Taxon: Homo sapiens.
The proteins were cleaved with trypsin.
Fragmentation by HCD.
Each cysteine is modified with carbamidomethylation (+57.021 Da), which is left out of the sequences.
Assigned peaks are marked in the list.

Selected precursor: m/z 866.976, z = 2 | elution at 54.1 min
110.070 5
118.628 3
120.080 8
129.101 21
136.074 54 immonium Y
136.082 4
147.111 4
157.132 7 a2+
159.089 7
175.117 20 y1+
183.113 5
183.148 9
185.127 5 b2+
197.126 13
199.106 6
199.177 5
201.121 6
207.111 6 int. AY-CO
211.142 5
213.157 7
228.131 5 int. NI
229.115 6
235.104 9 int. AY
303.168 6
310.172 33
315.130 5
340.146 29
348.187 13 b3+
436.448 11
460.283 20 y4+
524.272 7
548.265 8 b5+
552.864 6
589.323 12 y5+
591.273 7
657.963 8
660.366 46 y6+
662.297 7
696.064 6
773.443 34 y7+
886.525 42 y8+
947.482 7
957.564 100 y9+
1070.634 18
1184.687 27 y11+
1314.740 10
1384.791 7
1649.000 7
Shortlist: {"LAYAENIALLAETALR selected as M+1": "90%"}
PTMs: none | Explained intensity: 59% | Order not fixed by the main ion series: L1-A2, A4-E5, N6-I7, T13-L15